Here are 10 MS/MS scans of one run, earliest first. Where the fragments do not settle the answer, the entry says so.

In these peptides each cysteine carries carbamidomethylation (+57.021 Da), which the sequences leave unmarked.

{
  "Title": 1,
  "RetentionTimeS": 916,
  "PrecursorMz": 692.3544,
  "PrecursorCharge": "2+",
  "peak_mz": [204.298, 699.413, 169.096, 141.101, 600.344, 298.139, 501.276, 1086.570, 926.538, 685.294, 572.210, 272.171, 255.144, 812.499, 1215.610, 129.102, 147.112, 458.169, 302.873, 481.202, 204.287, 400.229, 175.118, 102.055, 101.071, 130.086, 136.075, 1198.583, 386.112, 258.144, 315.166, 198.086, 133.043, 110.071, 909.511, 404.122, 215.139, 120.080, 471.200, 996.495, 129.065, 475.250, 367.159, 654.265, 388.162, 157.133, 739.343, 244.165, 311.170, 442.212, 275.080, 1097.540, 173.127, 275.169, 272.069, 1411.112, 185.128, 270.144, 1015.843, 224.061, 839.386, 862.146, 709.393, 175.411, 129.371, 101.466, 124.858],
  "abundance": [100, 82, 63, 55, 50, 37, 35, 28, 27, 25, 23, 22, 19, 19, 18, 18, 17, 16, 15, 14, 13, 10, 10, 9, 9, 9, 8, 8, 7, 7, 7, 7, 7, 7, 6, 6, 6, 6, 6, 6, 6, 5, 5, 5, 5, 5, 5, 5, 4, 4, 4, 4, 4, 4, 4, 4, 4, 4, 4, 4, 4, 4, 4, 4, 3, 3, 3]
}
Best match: [Delta:H(2)C(2)]-AAECNIVVTQPR 0.90
Mass error: -2.4 ppm
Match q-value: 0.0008
From protein: ATP-dependent RNA helicase A (Dhx9, O70133)
Order taken from the database: A1-A2
Assigned peaks:
175.12 y1
272.17 y2
400.23 y3
501.28 y4
600.34 y5
699.41 y6
812.50 y7
926.54 y8
1086.57 y9
1215.61 y10
169.10 b2
298.14 b3
458.17 b4
572.21 b5
685.29 b6
255.14 y2-NH3
909.51 y8-NH3
1198.58 y10-NH3
141.10 a2
270.14 a3
275.08 int(CN)
386.11 int(ECN-H2O)
388.16 int(CNI)
404.12 int(ECN)
101.07 Imm-Q
102.06 Imm-E
133.04 Imm-C(cam)

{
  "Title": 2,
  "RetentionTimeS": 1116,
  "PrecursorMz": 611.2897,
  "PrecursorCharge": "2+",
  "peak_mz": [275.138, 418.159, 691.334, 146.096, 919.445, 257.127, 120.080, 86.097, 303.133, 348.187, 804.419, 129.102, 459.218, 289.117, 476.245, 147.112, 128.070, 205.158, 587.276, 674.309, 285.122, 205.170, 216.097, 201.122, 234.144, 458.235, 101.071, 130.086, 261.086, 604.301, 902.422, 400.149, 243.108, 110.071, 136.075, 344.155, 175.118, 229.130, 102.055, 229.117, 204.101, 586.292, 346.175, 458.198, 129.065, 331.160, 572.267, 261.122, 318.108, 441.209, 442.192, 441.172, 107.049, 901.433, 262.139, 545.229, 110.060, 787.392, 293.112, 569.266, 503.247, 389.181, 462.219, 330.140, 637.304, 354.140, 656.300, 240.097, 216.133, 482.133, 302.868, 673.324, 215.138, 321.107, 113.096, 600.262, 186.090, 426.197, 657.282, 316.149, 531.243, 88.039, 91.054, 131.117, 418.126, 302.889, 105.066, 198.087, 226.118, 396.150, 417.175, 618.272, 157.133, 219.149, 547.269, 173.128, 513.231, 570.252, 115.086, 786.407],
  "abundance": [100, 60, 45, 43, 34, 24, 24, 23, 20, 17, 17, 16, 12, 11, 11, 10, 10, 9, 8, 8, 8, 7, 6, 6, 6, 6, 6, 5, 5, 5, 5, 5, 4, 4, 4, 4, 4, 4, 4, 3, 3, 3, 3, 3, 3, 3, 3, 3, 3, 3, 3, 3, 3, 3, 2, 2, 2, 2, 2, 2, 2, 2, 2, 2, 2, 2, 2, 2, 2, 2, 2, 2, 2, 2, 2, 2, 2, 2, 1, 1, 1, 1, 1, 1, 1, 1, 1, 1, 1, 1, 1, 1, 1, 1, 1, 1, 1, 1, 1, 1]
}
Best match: [Delta:H(2)C(2)]-EFDISQQNSK 0.85 / anything else 0.15
Mass error: -2.0 ppm
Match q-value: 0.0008
From protein: Myosin-6 (Myh6, Q02566)
Order taken from the database: E1-F2
Assigned peaks:
147.11 y1
234.14 y2
348.19 y3
476.25 y4
604.30 y5
691.33 y6
346.18 y6++
804.42 y7
919.45 y8
303.13 b2
418.16 b3
531.24 b4
618.27 b5
129.10 y1-H2O
130.09 y1-NH3
216.13 y2-H2O
331.16 y3-NH3
458.24 y4-H2O
459.22 y4-NH3
586.29 y5-H2O
587.28 y5-NH3
673.32 y6-H2O
674.31 y6-NH3
786.41 y7-H2O
787.39 y7-NH3
901.43 y8-H2O
902.42 y8-NH3
285.12 b2-H2O
400.15 b3-H2O
513.23 b4-H2O
600.26 b5-H2O
128.07 a1
275.14 a2
503.25 a4
173.13 int(IS-CO)
198.09 int(SQ-H2O)
201.12 int(IS)
216.10 int(SQ)
229.12 int(DI)
243.11 int(QN)
316.15 int(DIS)
330.14 int(QNS)
344.16 int(SQQ)
458.20 int(SQQN)
86.10 Imm-L/I
88.04 Imm-D
101.07 Imm-Q
102.06 Imm-E
120.08 Imm-F

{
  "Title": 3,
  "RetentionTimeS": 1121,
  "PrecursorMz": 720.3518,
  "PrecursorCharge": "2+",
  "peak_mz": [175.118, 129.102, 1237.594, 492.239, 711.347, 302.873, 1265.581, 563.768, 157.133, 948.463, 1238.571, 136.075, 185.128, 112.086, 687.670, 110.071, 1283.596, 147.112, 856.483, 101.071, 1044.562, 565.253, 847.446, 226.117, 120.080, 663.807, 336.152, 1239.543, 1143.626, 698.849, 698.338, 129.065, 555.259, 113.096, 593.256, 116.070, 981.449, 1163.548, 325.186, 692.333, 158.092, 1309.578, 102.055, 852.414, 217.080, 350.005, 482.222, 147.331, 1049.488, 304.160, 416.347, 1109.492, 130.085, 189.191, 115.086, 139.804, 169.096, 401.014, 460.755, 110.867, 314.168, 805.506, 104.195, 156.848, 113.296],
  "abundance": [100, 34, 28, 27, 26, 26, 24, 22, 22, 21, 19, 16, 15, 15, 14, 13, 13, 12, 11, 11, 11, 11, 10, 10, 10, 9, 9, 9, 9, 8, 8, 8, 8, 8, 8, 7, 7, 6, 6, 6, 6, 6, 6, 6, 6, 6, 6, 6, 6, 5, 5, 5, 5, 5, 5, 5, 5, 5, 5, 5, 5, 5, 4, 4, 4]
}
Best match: LAEQELIETSER + a sodium ion in place of a proton (+21.982 Da) (site open) 0.90
Assigned peaks:
175.12 y1
304.16 y2
492.24 y4
847.45 y7
663.81 y11++
185.13 b2
336.15 b3
593.26 b5
948.46 b8
1265.58 b11
158.09 y1-NH3
1309.58 y11-NH3
157.13 a2
565.25 a5
1237.59 a11
711.35 parent-H2O++
101.07 Imm-Q
102.06 Imm-E
112.09 Imm-R-NH3

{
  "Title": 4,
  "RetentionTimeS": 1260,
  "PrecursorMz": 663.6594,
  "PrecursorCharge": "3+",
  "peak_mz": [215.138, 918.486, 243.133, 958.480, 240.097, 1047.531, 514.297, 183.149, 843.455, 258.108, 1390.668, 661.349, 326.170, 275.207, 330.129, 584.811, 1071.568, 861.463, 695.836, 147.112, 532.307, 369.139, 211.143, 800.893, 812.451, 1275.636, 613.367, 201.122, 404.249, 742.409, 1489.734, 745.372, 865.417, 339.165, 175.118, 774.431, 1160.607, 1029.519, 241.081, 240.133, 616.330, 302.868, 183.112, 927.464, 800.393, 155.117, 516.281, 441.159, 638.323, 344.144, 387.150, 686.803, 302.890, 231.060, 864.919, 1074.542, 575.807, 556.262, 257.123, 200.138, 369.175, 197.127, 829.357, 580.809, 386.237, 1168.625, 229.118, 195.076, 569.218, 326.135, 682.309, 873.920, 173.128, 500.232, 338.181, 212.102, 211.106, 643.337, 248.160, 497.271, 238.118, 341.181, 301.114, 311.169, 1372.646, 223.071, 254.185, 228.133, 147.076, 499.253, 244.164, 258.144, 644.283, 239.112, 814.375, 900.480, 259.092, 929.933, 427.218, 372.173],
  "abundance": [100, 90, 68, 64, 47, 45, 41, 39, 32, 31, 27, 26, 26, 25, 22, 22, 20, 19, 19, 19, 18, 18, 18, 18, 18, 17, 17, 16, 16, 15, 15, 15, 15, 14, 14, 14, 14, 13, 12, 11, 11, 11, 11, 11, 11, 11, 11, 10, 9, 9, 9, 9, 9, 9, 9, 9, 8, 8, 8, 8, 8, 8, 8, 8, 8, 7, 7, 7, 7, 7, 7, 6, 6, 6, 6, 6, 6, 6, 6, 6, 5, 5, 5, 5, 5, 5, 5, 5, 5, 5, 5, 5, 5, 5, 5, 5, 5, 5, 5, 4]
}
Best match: LEQ[Deamidated]QVDDLEGSLEQEKK 0.90 / LEQQ[Deamidated]VDDLEGSLEQEKK 0.05
The fragments leave the site open.
Elemental formula: C83H137N21O35
Mass error: -1.1 ppm
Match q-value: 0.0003
Order taken from the database: L1-E2
Assigned peaks (best match):
147.11 y1
275.21 y2
404.25 y3
532.31 y4
661.35 y5
774.43 y6
861.46 y7
918.49 y8
1047.53 y9
1160.61 y10
580.81 y10++
1275.64 y11
638.32 y11++
1390.67 y12
695.84 y12++
1489.73 y13
745.37 y13++
873.92 y15++
243.13 b2
372.17 b3
500.23 b4
829.36 b7
386.24 y3-H2O
514.30 y4-H2O
258.14 y4-NH3++
643.34 y5-H2O
843.46 y7-H2O
900.48 y8-H2O
1029.52 y9-H2O
1372.65 y12-H2O
800.39 y14-H2O++
800.89 y14-NH3++
864.92 y15-H2O++
929.93 y16-NH3++
215.14 a2
173.13 int(SL-CO)
183.11 int(SL-H2O)
200.14 int(QV-CO)
201.12 int(SL)
228.13 int(QV)
229.12 int(DL)
231.06 int(DD)
241.08 int(EQ[Deamidated]-H2O)
258.11 int(Q[Deamidated]Q)
259.09 int(EQ[Deamidated])
330.13 int(VDD)
344.14 int(DDL)
369.14 int(EQ[Deamidated]Q-H2O)
387.15 int(EQ[Deamidated]Q)
865.42 y15-H2O++ isotope

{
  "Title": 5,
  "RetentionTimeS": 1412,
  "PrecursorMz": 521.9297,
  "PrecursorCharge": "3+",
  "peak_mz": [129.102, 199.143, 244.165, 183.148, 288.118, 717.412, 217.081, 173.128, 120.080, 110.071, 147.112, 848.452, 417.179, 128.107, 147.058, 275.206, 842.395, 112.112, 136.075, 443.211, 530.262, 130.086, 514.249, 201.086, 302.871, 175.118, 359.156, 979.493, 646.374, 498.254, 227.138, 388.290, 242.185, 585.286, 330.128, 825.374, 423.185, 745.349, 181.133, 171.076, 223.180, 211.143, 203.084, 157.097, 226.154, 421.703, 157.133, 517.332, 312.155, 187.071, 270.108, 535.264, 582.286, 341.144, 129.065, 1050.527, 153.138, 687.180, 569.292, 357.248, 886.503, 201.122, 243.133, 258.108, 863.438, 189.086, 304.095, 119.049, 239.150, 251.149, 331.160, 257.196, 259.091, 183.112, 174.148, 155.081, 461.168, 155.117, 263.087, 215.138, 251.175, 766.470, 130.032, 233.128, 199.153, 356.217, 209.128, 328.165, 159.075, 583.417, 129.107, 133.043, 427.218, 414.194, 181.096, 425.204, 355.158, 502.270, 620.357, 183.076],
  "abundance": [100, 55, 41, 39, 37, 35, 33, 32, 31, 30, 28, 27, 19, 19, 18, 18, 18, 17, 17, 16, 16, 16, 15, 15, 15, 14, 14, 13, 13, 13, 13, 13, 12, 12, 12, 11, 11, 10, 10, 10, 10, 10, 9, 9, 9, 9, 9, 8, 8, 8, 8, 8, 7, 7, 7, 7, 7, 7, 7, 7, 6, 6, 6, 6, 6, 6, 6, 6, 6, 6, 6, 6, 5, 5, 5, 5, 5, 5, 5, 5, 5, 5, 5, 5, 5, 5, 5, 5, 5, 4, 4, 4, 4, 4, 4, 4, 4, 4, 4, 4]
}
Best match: [Delta:H(2)C(2)]-AITDAAM[Oxidation]MAEELKK 0.85 / anything else 0.15
Mass error: -0.7 ppm
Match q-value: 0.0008
Order taken from the database: A1-I2, T3-D4
Assigned peaks:
147.11 y1
275.21 y2
388.29 y3
517.33 y4
646.37 y5
717.41 y6
848.45 y7
211.14 b2
427.22 b4
498.25 b5
569.29 b6
129.10 y1-H2O
130.09 y1-NH3
257.20 y2-H2O
183.15 a2

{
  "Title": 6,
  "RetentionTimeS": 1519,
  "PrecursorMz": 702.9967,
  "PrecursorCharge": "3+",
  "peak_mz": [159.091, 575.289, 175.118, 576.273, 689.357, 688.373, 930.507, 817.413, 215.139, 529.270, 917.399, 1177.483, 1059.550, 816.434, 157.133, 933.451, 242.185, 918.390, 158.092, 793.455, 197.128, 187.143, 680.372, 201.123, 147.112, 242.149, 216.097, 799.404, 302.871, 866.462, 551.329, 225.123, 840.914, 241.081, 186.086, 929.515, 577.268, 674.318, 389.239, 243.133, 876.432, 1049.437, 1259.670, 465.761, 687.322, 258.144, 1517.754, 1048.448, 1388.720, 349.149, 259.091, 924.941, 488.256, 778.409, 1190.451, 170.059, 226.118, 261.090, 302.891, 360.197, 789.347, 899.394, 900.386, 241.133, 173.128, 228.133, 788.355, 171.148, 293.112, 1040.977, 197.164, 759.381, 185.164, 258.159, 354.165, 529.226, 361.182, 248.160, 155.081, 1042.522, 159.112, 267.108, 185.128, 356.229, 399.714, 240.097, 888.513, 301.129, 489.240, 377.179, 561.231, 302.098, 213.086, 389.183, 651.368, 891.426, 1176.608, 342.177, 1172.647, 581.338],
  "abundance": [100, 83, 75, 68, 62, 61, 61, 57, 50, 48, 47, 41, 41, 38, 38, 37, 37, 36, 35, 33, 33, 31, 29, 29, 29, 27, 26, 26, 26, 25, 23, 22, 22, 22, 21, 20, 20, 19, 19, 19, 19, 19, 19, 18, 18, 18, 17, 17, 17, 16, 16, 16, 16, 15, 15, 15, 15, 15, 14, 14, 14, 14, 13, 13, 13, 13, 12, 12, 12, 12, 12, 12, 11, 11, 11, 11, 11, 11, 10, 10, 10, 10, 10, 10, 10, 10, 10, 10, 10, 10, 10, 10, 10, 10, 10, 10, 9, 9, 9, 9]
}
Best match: KMEGDLNEMEIQ[Deamidated]LSQANR 0.55 / KMEGDLNEMEIQLSQAN[Deamidated]R 0.25 / KMEGDLNEMEIQLSQ[Deamidated]ANR 0.20
The fragments leave the site open.
Assigned peaks (best match):
175.12 y1
360.20 y3
488.26 y4
575.29 y5
688.37 y6
817.41 y7
930.51 y8
1059.55 y9
389.18 b3
561.23 b5
674.32 b6
788.36 b7
917.40 b8
1048.45 b9
1177.48 b10
158.09 y1-NH3
799.40 y7-H2O
1042.52 y9-NH3
899.39 b8-H2O
900.39 b8-NH3
302.10 int(EGD)

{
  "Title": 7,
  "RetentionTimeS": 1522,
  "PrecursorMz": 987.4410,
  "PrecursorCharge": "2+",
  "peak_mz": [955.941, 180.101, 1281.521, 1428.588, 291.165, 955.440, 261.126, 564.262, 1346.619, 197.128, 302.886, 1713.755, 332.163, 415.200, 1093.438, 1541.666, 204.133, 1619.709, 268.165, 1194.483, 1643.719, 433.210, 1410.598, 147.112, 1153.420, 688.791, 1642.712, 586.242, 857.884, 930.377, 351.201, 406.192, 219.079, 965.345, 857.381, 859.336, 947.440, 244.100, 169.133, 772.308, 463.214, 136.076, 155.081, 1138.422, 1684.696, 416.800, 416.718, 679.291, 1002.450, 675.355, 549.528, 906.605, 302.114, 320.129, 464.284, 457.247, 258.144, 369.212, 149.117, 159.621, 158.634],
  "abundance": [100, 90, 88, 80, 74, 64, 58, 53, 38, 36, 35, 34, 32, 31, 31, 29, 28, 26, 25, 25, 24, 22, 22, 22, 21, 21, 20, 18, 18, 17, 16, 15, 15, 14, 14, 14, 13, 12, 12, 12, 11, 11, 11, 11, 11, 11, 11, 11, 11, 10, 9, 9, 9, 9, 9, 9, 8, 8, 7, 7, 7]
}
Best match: LM[Oxidation]ATLFSTYASADTGDSGK plus a sodium ion in place of a proton (+21.982 Da), site not determined 0.90
From protein: Myosin-6 (Myh6, Q02566)
Assigned peaks:
147.11 y1
204.13 y2
291.17 y3
406.19 y4
463.21 y5
564.26 y6
772.31 y8
859.34 y9
930.38 y10
1093.44 y11
1194.48 y12
1281.52 y13
1428.59 y14
1541.67 y15
1642.71 y16
1713.76 y17
857.38 y17++
261.13 b2
332.16 b3
433.21 b4
197.13 b2-CH4SO
268.17 b3-CH4SO
369.21 b4-CH4SO
415.20 b4-H2O
675.36 b6-H2O
1346.62 b13-CH4SO
1619.71 b16-CH4SO
955.44 parent-CH4SO++
219.08 int(M[Oxidation]A)
302.11 int(M[Oxidation]AT-H2O)
320.13 int(M[Oxidation]AT)
136.08 Imm-Y
857.88 y17++ isotope
955.94 parent-CH4SO++ isotope
1643.72 y16 isotope

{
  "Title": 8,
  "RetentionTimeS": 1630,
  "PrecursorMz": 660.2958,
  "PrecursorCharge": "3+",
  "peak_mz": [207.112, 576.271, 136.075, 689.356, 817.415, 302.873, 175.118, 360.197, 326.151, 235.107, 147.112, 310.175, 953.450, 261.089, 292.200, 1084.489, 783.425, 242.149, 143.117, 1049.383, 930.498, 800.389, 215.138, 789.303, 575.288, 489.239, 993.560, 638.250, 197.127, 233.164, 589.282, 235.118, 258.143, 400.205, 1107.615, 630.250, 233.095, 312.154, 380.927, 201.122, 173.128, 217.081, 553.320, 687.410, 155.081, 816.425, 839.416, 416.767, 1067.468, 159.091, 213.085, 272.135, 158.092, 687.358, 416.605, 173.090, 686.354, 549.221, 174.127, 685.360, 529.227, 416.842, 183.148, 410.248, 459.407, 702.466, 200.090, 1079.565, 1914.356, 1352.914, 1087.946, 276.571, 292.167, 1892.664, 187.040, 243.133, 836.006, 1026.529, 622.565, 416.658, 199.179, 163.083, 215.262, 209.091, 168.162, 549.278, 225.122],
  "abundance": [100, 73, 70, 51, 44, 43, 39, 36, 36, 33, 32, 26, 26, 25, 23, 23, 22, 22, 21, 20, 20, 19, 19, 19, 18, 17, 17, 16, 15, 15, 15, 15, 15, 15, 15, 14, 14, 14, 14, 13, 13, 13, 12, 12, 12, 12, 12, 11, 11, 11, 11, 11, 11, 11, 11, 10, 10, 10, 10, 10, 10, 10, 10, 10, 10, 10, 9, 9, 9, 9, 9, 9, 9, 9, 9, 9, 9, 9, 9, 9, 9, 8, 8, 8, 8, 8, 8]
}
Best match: MEGDLNEMEIQLSQ[Deamidated]ANR 0.98
Elemental formula: C79H131N23O32S2
Mass error: -5.9 ppm
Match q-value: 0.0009
Order taken from the database: M1-E2, G3-E7, M8-E9, A15-N16
Assigned peaks:
175.12 y1
360.20 y3
489.24 y4
576.27 y5
689.36 y6
817.42 y7
930.50 y8
261.09 b2
789.30 b7
1049.38 b9
158.09 y1-NH3
272.14 y2-NH3
800.39 y7-NH3
400.21 y7-H2O++
233.10 a2

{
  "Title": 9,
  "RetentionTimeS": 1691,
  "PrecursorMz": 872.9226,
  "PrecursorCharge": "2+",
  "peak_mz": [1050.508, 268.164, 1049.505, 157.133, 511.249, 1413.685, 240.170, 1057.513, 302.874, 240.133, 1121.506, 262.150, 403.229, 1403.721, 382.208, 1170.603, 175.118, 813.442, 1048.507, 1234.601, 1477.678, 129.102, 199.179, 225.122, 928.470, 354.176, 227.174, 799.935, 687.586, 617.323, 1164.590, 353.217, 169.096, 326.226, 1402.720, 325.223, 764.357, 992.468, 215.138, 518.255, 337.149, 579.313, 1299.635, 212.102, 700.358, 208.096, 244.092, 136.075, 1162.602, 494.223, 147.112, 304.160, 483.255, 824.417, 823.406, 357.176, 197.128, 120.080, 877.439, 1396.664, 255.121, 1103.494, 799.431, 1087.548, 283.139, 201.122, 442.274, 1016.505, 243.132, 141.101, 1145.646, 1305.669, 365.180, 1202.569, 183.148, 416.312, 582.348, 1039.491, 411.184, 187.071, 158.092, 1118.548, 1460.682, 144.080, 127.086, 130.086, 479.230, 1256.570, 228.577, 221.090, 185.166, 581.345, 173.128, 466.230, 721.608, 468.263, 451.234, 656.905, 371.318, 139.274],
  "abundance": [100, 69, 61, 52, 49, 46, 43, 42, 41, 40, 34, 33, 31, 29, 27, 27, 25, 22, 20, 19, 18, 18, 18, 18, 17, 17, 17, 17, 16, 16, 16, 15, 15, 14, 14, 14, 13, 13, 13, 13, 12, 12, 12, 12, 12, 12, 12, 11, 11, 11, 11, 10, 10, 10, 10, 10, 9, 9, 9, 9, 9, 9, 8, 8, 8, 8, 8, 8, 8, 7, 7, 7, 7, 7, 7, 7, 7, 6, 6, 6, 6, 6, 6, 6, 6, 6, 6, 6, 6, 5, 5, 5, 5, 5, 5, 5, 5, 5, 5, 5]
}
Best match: [Delta:H(2)C(2)]-LQNEIEDLM[Oxidation]VDVER 0.90
Mass error: -2.4 ppm
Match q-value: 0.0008
Order taken from the database: L1-Q2
Assigned peaks:
175.12 y1
304.16 y2
403.23 y3
518.26 y4
617.32 y5
764.36 y6
877.44 y7
992.47 y8
1121.51 y9
1234.60 y10
1477.68 y12
268.16 b2
382.21 b3
511.25 b4
158.09 y1-NH3
700.36 y6-CH4SO
813.44 y7-CH4SO
928.47 y8-CH4SO
1057.51 y9-CH4SO
1103.49 y9-H2O
1170.60 y10-CH4SO
1299.64 y11-CH4SO
1413.69 y12-CH4SO
365.18 b3-NH3
494.22 b4-NH3
240.17 a2
483.26 a4
357.18 int(NEI)

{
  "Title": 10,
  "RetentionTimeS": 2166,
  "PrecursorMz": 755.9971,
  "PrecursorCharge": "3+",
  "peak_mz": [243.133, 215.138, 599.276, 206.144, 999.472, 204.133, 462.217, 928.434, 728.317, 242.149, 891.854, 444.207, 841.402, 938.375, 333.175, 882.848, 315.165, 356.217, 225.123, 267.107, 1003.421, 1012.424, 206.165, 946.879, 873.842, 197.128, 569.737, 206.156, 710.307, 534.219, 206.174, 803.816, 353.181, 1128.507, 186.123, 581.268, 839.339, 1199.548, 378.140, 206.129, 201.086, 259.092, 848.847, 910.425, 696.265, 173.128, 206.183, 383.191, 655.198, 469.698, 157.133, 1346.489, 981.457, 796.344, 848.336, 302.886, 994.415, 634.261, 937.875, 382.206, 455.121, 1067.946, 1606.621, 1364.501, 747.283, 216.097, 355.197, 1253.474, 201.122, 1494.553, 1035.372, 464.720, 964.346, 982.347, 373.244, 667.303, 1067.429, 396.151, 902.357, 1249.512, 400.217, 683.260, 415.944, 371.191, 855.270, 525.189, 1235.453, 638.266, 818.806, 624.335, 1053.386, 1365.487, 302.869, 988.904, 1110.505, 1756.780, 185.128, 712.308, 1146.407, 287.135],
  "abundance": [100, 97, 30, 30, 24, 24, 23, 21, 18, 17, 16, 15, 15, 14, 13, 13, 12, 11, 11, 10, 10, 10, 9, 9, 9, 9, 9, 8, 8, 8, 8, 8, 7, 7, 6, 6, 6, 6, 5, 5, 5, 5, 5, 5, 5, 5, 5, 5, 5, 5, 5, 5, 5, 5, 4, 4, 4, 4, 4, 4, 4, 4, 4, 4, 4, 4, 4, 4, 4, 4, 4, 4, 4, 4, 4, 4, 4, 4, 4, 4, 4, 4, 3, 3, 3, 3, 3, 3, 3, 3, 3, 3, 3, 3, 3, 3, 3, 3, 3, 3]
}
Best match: S[Phospho]ELQASLEEAEASLEHEEGK 0.45 / SELQAS[Phospho]LEEAEASLEHEEGK 0.40
The fragments leave the site open.
From protein: Myosin-4 (Myh4, Q5SX39)
Assigned peaks (best match):
204.13 y2
333.18 y3
462.22 y4
599.28 y5
728.32 y6
841.40 y7
928.43 y8
464.72 y8++
999.47 y9
1128.51 y10
1199.55 y11
938.38 b8
1067.43 b9
186.12 y2-H2O
315.17 y3-H2O
444.21 y4-H2O
581.27 y5-H2O
710.31 y6-H2O
910.43 y8-H2O
981.46 y9-H2O
1110.51 y10-H2O
287.14 int(QAS)
353.18 int(ELQ-H2O)
371.19 int(ELQ)
378.14 int(EHE-H2O)
396.15 int(EHE)
400.22 int(LQAS)
525.19 int(EHEE)

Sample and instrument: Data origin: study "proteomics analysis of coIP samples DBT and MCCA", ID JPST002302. The sample material stems from Mus musculus. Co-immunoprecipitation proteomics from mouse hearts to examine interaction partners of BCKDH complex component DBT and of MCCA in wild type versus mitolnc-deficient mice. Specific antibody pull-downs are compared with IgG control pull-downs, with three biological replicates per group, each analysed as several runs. Sample details: treatment: anti-DBT antibody pull-down. Protein digestion was performed with trypsin. Precursors were fragmented using HCD; instrument: Q Exactive.